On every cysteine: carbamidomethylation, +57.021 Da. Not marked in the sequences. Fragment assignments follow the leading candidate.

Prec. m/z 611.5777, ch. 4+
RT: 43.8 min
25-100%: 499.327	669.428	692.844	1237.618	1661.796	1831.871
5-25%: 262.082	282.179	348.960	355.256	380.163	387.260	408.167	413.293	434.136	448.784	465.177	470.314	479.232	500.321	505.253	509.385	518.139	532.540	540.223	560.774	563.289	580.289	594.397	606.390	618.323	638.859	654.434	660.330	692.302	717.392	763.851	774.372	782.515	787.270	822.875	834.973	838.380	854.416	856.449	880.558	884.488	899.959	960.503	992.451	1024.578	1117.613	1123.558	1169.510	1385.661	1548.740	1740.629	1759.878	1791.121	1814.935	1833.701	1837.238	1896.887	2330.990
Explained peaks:
b3-NH3: 282.179
b9^2: 448.784
b5: 499.327
y4: 505.253
b6-H2O: 594.397
b7: 669.428
y11^2: 692.844
y12^2: 774.372
b8: 782.515
y13-NH3^2: 822.875
y8: 960.503
y9: 1123.558
y10: 1237.618
y13: 1661.796
y15: 1831.871
Proposed sequence: KAVSLIGINYFNYDQVIDKDK
ID confidence: 99%
Elemental formula: C112H175N27O34
Calculated monoisotopic mass: 2442.2795 Da
Intensity explained: 49%
Precursor neutral mass: 2442.282 Da

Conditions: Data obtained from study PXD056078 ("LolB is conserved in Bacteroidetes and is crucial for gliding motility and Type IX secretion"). In terms of species, the sample is from Flavobacterium johnsoniae. The protein sample was treated with trypsin for digestion. Instrument used: timsTOF Pro.